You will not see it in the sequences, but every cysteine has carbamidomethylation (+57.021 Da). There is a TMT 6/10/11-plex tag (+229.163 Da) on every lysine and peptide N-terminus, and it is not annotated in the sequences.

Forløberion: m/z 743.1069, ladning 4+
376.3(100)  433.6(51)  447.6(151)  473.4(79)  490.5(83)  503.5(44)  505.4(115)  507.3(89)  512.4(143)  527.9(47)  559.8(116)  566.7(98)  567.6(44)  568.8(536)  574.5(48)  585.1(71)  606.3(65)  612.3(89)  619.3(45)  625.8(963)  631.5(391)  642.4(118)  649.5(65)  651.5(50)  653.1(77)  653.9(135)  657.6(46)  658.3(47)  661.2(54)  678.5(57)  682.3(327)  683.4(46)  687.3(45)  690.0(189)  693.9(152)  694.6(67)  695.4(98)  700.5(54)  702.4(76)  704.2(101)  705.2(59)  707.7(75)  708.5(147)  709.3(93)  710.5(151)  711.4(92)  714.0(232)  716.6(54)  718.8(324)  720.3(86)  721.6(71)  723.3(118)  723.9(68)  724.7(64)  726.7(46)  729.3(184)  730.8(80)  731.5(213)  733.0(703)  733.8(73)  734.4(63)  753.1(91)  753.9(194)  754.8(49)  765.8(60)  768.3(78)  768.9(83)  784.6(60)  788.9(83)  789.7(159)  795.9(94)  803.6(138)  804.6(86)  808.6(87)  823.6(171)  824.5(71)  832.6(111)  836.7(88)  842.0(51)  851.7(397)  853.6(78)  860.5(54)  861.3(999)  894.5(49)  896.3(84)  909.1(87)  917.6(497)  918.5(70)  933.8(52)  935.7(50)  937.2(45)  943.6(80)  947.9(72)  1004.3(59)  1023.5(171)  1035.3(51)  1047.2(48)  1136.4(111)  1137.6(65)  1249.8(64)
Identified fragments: 376.3 = a2 or y3-NH3, 490.5 = y4, 612.3 = y17^3, 651.5 = b4, 682.3 = y12^2, 708.5 = b5, 718.8 = parent-H3PO4^4, 733.0 = y13^2, 832.6 = y15^2, 851.7 = b15-H2O^2, 861.3 = y16^2, 894.5 = b7, 917.6 = y17^2, 1023.5 = b8, 1249.8 = b10
Proposed peptide: SSSCGDAELLGQATLPVGS[Phospho]PSRPMSR
Match probability: 80%
Next best: SSSCGDAELLGQATLPVGSPS[Phospho]RPMSR (confidence 15%)
The doubt is over which residue is modified.

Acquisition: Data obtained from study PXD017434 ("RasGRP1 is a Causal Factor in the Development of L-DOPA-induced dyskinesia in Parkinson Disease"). The sample was prepared from Mus musculus. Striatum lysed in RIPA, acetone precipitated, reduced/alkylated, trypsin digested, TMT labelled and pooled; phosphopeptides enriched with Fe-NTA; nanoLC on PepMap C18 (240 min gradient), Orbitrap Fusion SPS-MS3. Sample details: material: striatum; treatment: L-DOPA; extract: phosphopeptide enrichment (Fe-NTA). Proteolytic enzyme: trypsin. Fragmentation by CID; spectra measured on Orbitrap Fusion. Fragment masses are of low resolution, good to about 0.5 m/z.